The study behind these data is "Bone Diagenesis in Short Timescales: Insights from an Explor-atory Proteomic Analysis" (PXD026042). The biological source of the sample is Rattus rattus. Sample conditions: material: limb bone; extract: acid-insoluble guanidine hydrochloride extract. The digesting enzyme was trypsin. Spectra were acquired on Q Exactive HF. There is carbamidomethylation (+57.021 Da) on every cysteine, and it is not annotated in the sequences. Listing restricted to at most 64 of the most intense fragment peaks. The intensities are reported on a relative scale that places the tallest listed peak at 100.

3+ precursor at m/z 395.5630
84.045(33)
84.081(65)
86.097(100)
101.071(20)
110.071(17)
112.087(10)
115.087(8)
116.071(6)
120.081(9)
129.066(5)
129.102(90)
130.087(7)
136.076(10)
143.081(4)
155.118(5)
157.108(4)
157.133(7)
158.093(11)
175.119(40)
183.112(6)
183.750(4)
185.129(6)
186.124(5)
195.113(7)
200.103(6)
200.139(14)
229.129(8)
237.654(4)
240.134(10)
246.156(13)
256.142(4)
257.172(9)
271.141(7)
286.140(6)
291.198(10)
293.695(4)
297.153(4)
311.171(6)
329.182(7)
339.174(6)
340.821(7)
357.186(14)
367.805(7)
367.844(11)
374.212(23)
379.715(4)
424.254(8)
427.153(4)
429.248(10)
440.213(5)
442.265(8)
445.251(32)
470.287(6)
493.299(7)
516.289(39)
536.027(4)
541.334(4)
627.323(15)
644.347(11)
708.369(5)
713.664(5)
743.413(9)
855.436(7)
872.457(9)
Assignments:
y1 +R	175.12
y2 +A	246.16
y3 +Q	374.21
y4 +A	445.25
y5 +A	516.29
y6 +Q	644.35
y7 +V	743.41
y8 +E	872.46
b2 +LA	185.13
b4 +KE	442.27
b5 +V	541.33
y1-H2O	157.11
y1-NH3	158.09
y2-NH3	229.13
y3-NH3	357.19
y6-NH3	627.32
y8-NH3	855.44
b4-H2O	424.25
a2	157.13
internal-AA-CO	115.09
internal-AA	143.08
internal-QA	200.10
internal-AK	200.14
internal-QAA	271.14
internal-AKE-H2O	311.17
internal-AKE	329.18
imm(E-H2O)	84.05
imm(K-NH3)	84.08
imm(L/I)	86.10
imm(Q)	101.07
imm(R-NH3)	112.09
Putative IDs:
#1 LAKEVQAAQAR (confidence 0.99)
PTMs: none
Molecular formula: C50H89N17O16
Precursor error: -0.1 ppm
Backbone bonds with an ion: 9 of 10
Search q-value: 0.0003
Measured neutral mass: 1183.667 Da
Order taken from the database: L1-A2